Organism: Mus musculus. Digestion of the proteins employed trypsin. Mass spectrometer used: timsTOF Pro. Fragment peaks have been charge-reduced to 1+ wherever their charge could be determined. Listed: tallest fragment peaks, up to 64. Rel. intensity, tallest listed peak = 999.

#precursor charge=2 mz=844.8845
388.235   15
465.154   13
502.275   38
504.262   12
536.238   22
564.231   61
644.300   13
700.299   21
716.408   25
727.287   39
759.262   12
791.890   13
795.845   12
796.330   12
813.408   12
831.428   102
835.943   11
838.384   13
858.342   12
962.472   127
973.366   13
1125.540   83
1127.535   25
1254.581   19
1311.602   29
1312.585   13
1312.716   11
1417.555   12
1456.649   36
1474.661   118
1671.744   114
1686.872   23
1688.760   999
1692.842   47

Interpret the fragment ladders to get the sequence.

Neutral mass 1687.754 Da (precursor m/z 844.8845, 2+).

y ladder as read from the C-terminus, with water plus a proton (19.018) as the base:
y 388.235: +369.217 = a stretch of undetermined residues
y 502.275: +114.040 = N
y 716.408: +214.133 = a gap that may be L/I + T (this step gives no order)
y 831.428: +115.020 = D
y 962.472: +131.044 = M
y 1125.540: +163.068 = Y
y 1254.581: +129.041 = E
y 1311.602: +57.021 = G
y 1474.661: +163.059 = Y
Intact peptide (MH+) less the final y ion: 214.10 = a gap that may be D + V (this step gives no order)

Series: b; read from: N-terminus; start: a proton (1.007):
b 564.231: +563.224 = a stretch of undetermined residues
b 727.287: +163.056 = Y
b 858.342: +131.055 = M
b 973.366: +115.024 = D

That gives <gap 214.10>YGEYMD<gap 214.133>N<gap 369.217>; these steps do not settle the rest.

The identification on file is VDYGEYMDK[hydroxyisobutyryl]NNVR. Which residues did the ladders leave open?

The gap of 214.10 is VD, calculated 214.095.
The gap of 214.133 is K[hydroxyisobutyryl], calculated 214.132.
The gap of 369.217 is NVR, calculated 369.212.
The whole peptide comes to 1687.751 Da, against 1687.754 measured.

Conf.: 90%
Labelled peaks:
388.235	y3
502.275	y4
536.238	a5
564.231	b5
716.408	y5
727.287	b6
831.428	y6
858.342	b7
962.472	y7
973.366	b8
1125.540	y8
1254.581	y9
1311.602	y10
1456.649	y11-18
1474.661	y11
1688.760	parent